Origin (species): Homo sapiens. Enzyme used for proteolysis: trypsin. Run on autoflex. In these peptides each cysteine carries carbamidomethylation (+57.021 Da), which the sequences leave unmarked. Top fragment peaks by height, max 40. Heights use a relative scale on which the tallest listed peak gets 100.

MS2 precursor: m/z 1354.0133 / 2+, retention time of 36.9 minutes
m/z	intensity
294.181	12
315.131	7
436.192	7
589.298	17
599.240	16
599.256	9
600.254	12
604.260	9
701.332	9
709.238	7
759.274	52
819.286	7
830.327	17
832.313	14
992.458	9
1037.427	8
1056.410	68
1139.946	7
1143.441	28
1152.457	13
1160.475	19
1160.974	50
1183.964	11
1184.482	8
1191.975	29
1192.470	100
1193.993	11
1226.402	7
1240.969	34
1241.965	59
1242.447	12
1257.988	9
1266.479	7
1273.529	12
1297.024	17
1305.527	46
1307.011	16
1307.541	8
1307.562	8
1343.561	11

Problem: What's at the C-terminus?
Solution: K (lysine).

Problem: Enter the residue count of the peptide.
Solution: Residues: 23.

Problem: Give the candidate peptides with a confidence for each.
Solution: PEPPVS(+79.97)GEM(+15.99)DDNSLSPEACYECK - fairly confident, 95%

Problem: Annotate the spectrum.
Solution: internal PPV (294.181); y_3 (436.192); b_6-H3PO4 (589.298); y_4 (599.256); y_5 (759.274); y_6 (830.327); b_10-H3PO4 (1037.427); y_8 (1056.410); y_9 (1143.441); b_11-H3PO4 (1152.457); y_21-H3PO4 2+ (1191.975); y_21 2+ (1240.969); b_12-H3PO4 (1266.479); y_11 (1343.561)